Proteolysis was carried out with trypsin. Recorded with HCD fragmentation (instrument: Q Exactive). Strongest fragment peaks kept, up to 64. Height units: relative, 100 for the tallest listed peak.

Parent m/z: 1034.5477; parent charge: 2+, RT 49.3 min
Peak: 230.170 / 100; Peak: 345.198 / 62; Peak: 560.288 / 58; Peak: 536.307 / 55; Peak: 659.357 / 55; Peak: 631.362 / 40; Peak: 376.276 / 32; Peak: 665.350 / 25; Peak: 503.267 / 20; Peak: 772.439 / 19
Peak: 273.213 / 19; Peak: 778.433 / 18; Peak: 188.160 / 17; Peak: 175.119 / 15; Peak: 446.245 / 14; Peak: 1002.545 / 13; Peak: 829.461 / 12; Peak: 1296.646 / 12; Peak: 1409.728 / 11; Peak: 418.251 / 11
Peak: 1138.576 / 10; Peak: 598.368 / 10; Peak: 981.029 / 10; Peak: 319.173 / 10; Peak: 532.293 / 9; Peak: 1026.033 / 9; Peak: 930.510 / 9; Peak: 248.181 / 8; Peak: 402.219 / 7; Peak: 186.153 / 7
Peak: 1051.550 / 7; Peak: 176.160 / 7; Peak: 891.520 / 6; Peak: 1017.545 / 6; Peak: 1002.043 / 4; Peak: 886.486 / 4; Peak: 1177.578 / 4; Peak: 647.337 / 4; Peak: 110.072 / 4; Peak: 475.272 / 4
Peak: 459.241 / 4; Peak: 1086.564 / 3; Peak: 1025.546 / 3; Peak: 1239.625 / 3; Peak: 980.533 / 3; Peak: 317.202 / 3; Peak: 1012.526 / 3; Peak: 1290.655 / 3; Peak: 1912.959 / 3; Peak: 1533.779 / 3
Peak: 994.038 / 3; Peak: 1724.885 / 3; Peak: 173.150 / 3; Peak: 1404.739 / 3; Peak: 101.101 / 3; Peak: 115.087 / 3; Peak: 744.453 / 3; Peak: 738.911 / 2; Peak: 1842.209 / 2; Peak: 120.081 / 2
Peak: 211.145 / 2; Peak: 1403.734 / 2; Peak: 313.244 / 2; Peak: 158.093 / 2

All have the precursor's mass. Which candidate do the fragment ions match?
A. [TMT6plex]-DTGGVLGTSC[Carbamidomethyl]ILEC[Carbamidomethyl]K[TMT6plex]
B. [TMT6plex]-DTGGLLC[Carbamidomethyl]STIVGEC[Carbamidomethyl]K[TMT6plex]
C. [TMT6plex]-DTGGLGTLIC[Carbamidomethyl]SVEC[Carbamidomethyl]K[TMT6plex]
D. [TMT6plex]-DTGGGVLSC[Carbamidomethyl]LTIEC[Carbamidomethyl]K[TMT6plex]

Chosen: A ([TMT6plex]-DTGGVLGTSC[Carbamidomethyl]ILEC[Carbamidomethyl]K[TMT6plex]). Tally of matched b and y ions: 22 for A, 8 for B, 8 for C and 12 for D.

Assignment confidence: 0.99
Peak assignments: tag ion at 230.17, b(1) at 345.20, b(4) at 560.29, y(2) at 536.31, b(5) at 659.36, a(5) at 631.36, y(1) at 376.28, y(3) at 665.35, b(3) at 503.27, b(6) at 772.44, y(4) at 778.43, b(2) at 446.25, b(7) at 829.46, y(9) at 1296.65, y(10) at 1409.73, a(2) at 418.25, y(7) at 1138.58, a(4) at 532.29, prec-NH3^2+ at 1026.03, b(8) at 930.51, y(6) at 1051.55, y(5) at 891.52, b(9) at 1017.55, b(10) at 1177.58, y(3)-H2O at 647.34, a(3) at 475.27, prec-H2O^2+ at 1025.55, y(8) at 1239.63, a(1) at 317.20, b(11) at 1290.66, b(12) M+1 at 1404.74, b(12) at 1403.73